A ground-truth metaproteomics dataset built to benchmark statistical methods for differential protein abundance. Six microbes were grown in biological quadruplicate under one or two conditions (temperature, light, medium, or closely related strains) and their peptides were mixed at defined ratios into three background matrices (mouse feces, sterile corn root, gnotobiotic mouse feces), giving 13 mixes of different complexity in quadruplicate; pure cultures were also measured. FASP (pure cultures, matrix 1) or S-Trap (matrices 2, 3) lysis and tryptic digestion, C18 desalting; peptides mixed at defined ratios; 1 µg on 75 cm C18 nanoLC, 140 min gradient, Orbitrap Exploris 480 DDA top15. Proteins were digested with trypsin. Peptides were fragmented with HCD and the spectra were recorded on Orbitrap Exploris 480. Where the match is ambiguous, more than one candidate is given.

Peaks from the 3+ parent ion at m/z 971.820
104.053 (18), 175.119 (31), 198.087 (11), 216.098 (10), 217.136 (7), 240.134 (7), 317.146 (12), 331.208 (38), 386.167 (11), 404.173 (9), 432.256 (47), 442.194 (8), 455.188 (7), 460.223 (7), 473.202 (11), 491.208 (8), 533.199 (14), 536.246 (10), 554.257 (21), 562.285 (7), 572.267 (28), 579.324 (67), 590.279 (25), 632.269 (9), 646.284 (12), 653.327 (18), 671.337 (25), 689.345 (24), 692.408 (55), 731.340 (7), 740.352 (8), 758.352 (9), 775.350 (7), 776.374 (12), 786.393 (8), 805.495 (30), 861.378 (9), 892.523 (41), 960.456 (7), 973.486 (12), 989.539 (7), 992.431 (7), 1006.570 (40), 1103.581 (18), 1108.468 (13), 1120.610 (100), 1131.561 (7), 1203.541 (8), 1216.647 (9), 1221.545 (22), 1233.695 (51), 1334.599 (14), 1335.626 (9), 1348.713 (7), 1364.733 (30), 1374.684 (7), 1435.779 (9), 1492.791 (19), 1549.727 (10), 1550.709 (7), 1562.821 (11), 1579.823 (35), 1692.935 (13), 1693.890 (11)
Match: GSATSSVVSGDC(cam)IISGAMLNNSLLFTGVR [99%]
Monoisotopic mass: 2912.4372 Da; Bond coverage: 22 of 28; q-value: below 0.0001; Residues whose order the peaks leave open: G1-A3, G10-I13, G27-V28
Peak assignments: Imm-M = 104.053, y1 = 175.119, b3-H2O = 198.087, b3 = 216.098, b4 = 317.146, y3 = 331.208, b5-H2O = 386.167, b5 = 404.173, y4 = 432.256, b6-H2O = 473.202, b6 = 491.208, a7 = 562.285, b7-H2O = 572.267, y5 = 579.324, b7 = 590.279, b8-H2O = 671.337, b8 = 689.345, y6 = 692.408, b9 = 776.374, y7 = 805.495, y8 = 892.523, y9-NH3 = 989.539, y9 = 1006.570, y10-NH3 = 1103.581, y10 = 1120.610, b13 = 1221.545, y11 = 1233.695, y12 = 1364.733, y13 = 1435.779, y14 = 1492.791, b17 = 1549.727, y15 = 1579.823